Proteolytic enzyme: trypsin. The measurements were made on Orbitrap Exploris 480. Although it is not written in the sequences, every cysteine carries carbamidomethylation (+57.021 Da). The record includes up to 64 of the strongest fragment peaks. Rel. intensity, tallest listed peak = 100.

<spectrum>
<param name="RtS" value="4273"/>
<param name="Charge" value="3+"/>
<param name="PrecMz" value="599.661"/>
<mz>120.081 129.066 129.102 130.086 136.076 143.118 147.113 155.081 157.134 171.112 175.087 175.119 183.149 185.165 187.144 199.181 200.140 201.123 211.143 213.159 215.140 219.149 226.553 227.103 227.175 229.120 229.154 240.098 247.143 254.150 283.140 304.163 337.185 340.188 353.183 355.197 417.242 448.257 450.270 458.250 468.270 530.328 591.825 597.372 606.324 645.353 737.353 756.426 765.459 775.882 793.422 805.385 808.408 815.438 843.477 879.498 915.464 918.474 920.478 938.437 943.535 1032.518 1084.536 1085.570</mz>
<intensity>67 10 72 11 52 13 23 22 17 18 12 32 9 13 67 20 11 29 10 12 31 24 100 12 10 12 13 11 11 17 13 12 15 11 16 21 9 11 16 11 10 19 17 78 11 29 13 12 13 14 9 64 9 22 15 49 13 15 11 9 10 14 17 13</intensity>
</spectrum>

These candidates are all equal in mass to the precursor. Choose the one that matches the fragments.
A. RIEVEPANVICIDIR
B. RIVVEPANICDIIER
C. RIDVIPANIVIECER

B = RIVVEPANICDIIER. Tally of matched b and y ions: 1 for A, 11 for B and 8 for C.

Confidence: 99%
Fragment annotation: 175.119 (y1), 304.163 (y2), 417.242 (y3), 530.328 (y4), 645.353 (y5), 805.385 (y6), 918.474 (y7), 1032.518 (y8), 597.372 (b5), 765.459 (b7), 879.498 (b8), 283.140 (internal PAN)